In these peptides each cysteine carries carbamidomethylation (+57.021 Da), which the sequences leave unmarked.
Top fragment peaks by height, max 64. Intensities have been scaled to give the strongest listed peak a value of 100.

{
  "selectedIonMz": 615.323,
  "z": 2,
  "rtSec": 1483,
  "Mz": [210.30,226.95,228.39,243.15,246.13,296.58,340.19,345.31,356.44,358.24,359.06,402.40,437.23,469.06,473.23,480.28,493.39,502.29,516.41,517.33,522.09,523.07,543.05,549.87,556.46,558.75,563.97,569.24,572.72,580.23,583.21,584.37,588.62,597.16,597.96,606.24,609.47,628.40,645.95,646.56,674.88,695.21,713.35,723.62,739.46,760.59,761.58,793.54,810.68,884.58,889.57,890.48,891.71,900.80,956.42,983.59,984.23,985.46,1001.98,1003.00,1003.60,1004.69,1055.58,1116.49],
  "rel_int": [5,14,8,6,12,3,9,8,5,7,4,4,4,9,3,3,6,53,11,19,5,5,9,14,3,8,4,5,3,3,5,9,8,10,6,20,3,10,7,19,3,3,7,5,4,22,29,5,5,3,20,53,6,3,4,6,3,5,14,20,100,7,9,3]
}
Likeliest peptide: IILEDEN[Deamidated]GVAR
Certainty: firm
Mods: deamidation on N7
Molecular formula: C52H88N14O20
Calculated monoisotopic mass: 1228.6299 Da
Backbone bonds with an ion: 10 of 10
Observed mass: 1228.631 Da
Annotation:
246.13 → y2+
340.19 → b3+
345.31 → y3+
402.40 → y4+
469.06 → b4+
502.29 → y9++
517.33 → y5+
549.87 → y10-H2O++
558.75 → y10++
584.37 → b5+
606.24 → precursor-H2O++
628.40 → y6-H2O+
646.56 → y6+
713.35 → b6+
761.58 → y7+
890.48 → y8+
985.46 → y9-H2O+
1003.60 → y9+
1004.69 → y9+ M+1
1055.58 → b10+
1116.49 → y10+

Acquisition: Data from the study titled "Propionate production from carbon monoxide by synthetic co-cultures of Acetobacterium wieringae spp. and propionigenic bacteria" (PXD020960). The study's record names Acetobacterium wieringae and Anaerotignum neopropionicum DSM 3847. Conditions of this sample: strain: Acetobacterium wieringae strain JM + Anaerotignum neopropionicum DSM 3847; material: cell pellet; treatment: carbon monoxide with 20 mM acetate; medium: basal medium with 1 mM formate, 0.1 g/L yeast extract, 20 mM acetate, CO/N2/CO2 (50:30:20) headspace; time: day 15; extract: SDS lysate, in-gel trypsin digest; fraction: gel slice 4. enzyme=trypsin. The peptide ions were fragmented by CID; the mass spectrometer was LTQ Orbitrap. Fragment masses are of low resolution, good to about 0.5 m/z.